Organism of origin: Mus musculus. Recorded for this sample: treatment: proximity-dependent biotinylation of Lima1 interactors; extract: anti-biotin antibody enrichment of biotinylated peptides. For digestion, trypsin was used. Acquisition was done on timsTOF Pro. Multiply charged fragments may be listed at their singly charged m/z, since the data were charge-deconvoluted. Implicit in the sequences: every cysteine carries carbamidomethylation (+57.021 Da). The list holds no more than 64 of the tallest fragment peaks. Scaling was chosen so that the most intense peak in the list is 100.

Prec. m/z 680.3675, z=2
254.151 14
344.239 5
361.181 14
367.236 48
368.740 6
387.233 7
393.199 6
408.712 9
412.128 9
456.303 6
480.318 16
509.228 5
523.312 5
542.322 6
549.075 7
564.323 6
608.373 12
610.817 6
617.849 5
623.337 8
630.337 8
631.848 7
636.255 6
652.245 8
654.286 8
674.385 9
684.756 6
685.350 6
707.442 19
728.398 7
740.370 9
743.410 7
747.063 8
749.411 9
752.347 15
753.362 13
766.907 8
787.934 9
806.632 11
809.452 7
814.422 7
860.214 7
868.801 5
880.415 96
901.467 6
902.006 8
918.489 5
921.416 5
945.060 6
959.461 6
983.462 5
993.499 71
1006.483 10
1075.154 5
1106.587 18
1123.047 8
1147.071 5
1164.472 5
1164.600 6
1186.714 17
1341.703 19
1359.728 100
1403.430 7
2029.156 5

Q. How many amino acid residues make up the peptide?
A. 12 amino acid residues.

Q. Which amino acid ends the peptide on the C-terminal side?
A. Arginine [R].

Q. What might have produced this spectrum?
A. PGVLIQVYEGER 0.99

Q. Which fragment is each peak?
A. p (1359.728), y7 (880.415), y8 (993.499), b4 (367.236), b7 (707.442), y9 (1106.587), b5 (480.318), y6 (752.347), y3 (361.181), b3 (254.151), b6 (608.373), y11-17(2+) (623.337), y11(2+) (631.848), y5-17 (636.255)